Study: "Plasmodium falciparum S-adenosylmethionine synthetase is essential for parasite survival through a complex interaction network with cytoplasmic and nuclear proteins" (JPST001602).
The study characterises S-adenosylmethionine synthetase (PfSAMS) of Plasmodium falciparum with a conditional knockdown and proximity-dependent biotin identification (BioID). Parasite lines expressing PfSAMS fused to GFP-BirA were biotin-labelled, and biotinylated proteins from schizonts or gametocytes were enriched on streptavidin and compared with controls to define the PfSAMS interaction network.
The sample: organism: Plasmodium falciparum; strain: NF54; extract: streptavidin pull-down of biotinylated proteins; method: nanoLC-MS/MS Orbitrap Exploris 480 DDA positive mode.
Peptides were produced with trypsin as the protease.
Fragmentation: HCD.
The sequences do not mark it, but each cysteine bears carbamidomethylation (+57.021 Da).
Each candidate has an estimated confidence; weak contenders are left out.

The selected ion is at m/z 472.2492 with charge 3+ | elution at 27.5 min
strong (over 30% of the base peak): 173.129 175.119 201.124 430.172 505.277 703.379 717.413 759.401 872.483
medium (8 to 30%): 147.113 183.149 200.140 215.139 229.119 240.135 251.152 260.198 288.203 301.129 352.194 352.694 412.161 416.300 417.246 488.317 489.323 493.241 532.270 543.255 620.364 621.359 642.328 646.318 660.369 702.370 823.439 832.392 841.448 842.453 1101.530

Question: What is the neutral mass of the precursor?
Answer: 1413.726 Da, where the mass equals 3 times (m/z − 1.00728).

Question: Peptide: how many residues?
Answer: Its length is 11 residues.

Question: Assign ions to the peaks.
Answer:
- 175.12: y1 +R
- 288.20: y2 +I
- 417.25: y3 +E
- 532.27: y4 +D
- 646.32: y5 +N
- 759.40: y6 +L
- 872.48: y7 +L
- 505.28: y8^2+ +H
- 543.26: b4
- 642.33: y10-H2O^2+
- 215.14: a2
- 412.16: internal EYH-H2O
- 430.17: internal EYH

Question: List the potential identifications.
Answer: IEYHLLNDEIR
Estimated confidence: high
Other contenders: nothing close

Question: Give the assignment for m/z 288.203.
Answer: The signal at m/z 288.203 corresponds to y2, namely the last 2 residues (IR), charge 1+.